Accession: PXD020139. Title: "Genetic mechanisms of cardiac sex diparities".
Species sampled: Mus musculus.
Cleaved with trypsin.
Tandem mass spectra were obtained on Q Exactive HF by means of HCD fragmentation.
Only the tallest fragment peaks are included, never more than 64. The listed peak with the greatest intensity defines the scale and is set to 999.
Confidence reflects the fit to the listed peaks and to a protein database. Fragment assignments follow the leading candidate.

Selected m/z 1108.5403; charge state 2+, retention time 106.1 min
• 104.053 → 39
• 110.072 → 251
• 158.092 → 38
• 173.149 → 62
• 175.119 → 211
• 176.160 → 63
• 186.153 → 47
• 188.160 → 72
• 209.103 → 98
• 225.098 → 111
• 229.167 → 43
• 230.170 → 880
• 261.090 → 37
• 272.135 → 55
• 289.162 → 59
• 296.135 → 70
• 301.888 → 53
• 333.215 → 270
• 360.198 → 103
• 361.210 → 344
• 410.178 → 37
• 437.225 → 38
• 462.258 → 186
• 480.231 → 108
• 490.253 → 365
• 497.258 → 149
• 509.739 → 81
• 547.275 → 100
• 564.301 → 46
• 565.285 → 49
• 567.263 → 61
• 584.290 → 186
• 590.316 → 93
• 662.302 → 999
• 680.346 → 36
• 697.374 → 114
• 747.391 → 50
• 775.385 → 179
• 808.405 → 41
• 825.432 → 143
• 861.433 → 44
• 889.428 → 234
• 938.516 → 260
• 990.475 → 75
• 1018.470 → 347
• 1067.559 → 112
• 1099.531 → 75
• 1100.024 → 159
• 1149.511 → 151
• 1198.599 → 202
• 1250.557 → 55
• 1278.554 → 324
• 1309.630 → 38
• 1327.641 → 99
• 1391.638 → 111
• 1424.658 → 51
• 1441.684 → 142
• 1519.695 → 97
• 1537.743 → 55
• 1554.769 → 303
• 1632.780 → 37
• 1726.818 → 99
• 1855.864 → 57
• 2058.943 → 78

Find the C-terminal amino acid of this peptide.
The residue is arginine (R).

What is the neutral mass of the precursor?
M = (m/z − 1.00728) × 2 = 2215.066 Da.

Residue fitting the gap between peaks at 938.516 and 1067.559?
A gap of 129.043 fits glutamate (E), residue mass 129.043.

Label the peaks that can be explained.
175.119 (y1), 289.162 (y2), 360.198 (y3), 497.258 (y4), 584.290 (y5), 697.374 (y6), 825.432 (y7), 938.516 (y8), 1067.559 (y9), 1198.599 (y10), 1327.641 (y11), 1441.684 (y12), 1554.769 (y13), 1726.818 (y15), 1855.864 (y16), 361.210 (b1), 490.253 (b2), 547.275 (b3), 662.302 (b4), 775.385 (b5), 889.428 (b6), 1018.470 (b7), 1149.511 (b8), 1278.554 (b9), 1391.638 (b10), 1519.695 (b11), 1632.780 (b12), 158.092 (y1-NH3), 272.135 (y2-NH3), 480.231 (y4-NH3), 567.263 (y5-NH3), 680.346 (y6-NH3), 808.405 (y7-NH3), 1309.630 (y11-H2O), 1424.658 (y12-NH3), 1537.743 (y13-NH3), 333.215 (a1), 462.258 (a2), 747.391 (a5), 861.433 (a6), 990.475 (a7), 1250.557 (a9), 1099.531 (precursor-H2O 2+), 1100.024 (precursor-NH3 2+), 209.103 (int HA), 225.098 (int SH), 261.090 (int EM), 296.135 (int SHA), 410.178 (int SHAN), 104.053 (immonium M), 110.072 (immonium H), 230.170 (cleaved tag)

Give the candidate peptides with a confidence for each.
(+229.16)-MEGDLNEMEIQLSHANR
Chance of being right: 99%

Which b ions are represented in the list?
b1, b2, b3, b4, b5, b6, b7, b8, b9, b10, b11 and b12.

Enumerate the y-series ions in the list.
y1, y2, y3, y4, y5, y6, y7, y8, y9, y10, y11, y12, y13, y15 and y16.

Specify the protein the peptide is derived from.
Myosin-7 (Myh7, Q91Z83), residues 1618 to 1634 (shared; other genes: 1).